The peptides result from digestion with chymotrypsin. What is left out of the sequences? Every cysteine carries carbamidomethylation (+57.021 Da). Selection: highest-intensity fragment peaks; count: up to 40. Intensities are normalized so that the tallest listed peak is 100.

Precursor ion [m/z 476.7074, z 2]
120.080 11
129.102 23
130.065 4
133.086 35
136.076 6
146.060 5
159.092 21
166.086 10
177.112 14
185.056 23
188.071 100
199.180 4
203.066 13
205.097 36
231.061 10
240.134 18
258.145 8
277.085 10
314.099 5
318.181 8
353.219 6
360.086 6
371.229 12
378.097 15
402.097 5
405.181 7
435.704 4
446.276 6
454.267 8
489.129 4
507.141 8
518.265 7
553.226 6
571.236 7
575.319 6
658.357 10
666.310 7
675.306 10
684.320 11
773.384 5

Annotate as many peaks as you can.
205.10 [y1 +W]; 318.18 [y2 +I]; 446.28 [y3 +K]; 575.32 [y4 +E]; 231.06 [b2 +DD]; 378.10 [b3 +M(ox)]; 507.14 [b4 +E]; 658.36 [y5-CH4SO]; 773.38 [y6-CH4SO]; 314.10 [b3-CH4SO]; 360.09 [b3-H2O]; 489.13 [b4-H2O]; 571.24 [b5-CH4SO]; 684.32 [b6-CH4SO]; 203.07 [a2]; 353.22 [internal EKI-H2O]; 371.23 [internal EKI]; 405.18 [internal M(ox)EK]; 518.27 [internal M(ox)EKI]; 159.09 [imm(W)]

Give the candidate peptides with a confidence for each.
* DDM(ox)EKIW - 99%

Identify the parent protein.
Actin-1 (act-1, P0DM41), residues 81 to 87; number of other genes with the same peptide: 3.

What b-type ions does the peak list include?
b2, b3 and b4.

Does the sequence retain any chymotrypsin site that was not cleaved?
No, none.

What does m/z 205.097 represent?
Assignment for m/z 205.097: y1, i.e. the last residue (W), charge 1+.